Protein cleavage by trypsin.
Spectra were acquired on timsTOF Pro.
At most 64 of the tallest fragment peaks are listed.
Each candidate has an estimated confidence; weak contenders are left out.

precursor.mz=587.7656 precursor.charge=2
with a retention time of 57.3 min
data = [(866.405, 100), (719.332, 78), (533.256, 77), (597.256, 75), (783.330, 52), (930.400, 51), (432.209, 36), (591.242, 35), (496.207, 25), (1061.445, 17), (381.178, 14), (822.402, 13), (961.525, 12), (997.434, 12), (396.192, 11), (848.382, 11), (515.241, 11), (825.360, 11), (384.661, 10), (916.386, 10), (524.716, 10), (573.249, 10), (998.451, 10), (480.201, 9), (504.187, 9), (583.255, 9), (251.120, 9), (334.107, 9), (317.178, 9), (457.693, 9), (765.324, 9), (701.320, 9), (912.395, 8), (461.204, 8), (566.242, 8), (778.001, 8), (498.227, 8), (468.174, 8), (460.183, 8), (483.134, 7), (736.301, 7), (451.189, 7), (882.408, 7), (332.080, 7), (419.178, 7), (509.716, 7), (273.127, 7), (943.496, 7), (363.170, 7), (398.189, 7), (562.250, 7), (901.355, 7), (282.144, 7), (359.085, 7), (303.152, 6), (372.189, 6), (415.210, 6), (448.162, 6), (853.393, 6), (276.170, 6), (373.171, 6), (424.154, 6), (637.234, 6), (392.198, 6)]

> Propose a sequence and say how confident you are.
LMFWTDSM[Oxidation]K
Match confidence: 99%

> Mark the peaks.
317.178,y3-CH4SO
363.170,y3-H2O
381.178,y3
392.198,b3
432.209,y4-CH4SO
496.207,y4
533.256,y5-CH4SO
566.242,internal MFWT
597.256,y5
719.332,y6-CH4SO
765.324,y6-H2O
783.330,y6
866.405,y7-CH4SO
912.395,y7-H2O
930.400,y7
1061.445,y8